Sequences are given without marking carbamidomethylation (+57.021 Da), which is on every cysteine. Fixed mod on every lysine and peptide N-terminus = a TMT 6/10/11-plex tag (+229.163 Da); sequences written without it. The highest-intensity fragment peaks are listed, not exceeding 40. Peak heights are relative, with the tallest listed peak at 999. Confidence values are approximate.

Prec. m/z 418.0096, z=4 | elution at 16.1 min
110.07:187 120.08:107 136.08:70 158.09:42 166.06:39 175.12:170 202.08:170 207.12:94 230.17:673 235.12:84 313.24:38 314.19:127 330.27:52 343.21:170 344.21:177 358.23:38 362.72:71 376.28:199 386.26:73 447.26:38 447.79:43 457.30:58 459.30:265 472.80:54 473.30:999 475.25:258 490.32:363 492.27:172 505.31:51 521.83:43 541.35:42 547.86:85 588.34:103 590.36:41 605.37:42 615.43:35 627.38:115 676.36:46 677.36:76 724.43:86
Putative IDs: {"NMLKPHNK": "almost certain, 99%"}
PTMs: only the fixed ones
Formula: C66[13C]12H132N17[15N]3O17S
Intensity explained: 66%
Marked peaks:
110.07  immonium H
207.12  internal PH-CO
230.17  cleaved tag
235.12  internal PH
314.19  y3++
344.21  b1
362.72  y4++
376.28  y1
447.26  a2
473.30  b4++
475.25  b2
490.32  y2
521.83  b5++
541.35  y5++
588.34  b3
590.36  b6++
627.38  y3
724.43  y4

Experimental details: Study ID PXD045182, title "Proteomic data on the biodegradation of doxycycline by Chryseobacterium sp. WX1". The sample material stems from Chryseobacterium sp. P567. Experimental condition: strain: WX1; material: cells; time: 24 h; medium: doxycycline degradation medium. Enzyme: trypsin. Spectra from Orbitrap Exploris 480, fragmentation method HCD.